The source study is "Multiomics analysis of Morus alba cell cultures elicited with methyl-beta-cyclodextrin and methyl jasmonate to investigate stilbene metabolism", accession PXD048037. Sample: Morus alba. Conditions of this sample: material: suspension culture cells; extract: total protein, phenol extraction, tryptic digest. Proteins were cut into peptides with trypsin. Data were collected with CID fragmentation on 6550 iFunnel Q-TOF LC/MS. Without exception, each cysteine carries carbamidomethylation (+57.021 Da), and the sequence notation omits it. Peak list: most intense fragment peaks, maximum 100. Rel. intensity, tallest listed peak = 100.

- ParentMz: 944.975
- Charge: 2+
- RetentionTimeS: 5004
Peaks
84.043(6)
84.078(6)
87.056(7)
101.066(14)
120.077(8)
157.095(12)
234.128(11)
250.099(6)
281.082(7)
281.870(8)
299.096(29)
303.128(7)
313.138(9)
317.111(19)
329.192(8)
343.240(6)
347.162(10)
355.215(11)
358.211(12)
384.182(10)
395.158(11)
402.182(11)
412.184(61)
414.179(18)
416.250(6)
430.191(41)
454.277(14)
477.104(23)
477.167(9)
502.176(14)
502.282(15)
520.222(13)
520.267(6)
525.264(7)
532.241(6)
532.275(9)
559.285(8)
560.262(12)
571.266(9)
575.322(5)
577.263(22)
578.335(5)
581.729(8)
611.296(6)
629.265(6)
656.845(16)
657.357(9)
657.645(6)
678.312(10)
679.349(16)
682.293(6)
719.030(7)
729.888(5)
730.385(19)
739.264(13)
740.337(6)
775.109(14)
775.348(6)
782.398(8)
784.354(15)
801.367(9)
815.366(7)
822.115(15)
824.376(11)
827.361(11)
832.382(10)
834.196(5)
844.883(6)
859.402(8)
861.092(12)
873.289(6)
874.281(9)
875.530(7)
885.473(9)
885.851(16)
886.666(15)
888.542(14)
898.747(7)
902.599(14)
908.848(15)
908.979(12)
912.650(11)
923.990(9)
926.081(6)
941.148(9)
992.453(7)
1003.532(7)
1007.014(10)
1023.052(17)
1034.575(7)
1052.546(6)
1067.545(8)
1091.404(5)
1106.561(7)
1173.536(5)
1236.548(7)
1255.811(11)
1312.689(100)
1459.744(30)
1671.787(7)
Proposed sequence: [Formyl]-SNSLFPYELQEVVHAK (confidence 0.35)
Measured neutral mass: 1887.935 Da
Ion assignments: 355.215 is y3; 454.277 is y4; 1312.689 is y11; 656.845 is y11++; 1459.744 is y12; 730.385 is y12++; 317.111 is b3; 430.191 is b4; 577.263 is b5; 1671.787 is b14; 1034.575 is y9-H2O; 299.096 is b3-H2O; 412.184 is b4-H2O; 358.211 is internal LFP; 84.043 is E-H2O immonium; 87.056 is N immonium